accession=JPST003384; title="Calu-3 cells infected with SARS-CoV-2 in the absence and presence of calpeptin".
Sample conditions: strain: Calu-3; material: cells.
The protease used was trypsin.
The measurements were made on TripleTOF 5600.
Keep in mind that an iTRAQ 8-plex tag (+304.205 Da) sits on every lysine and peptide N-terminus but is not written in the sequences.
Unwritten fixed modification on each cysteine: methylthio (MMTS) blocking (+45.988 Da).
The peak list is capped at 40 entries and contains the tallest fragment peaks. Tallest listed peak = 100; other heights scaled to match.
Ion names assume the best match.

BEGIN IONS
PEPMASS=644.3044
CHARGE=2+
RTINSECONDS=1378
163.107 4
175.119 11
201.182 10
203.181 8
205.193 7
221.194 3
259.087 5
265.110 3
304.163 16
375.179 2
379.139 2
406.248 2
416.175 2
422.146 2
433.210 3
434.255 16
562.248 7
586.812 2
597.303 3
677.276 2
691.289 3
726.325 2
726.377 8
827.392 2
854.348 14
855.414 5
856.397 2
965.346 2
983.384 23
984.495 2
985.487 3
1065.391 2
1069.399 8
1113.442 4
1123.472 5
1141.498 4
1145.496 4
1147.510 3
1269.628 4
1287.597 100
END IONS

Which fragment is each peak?
1287.597 precursor, 304.163 y2, 434.255 b1, 854.348 y6, 175.119 y1, 562.248 y4, 855.414 b4, 433.210 y3, 691.289 y5, 416.175 y3-NH3

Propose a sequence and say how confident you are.
  EYEEEER 0.99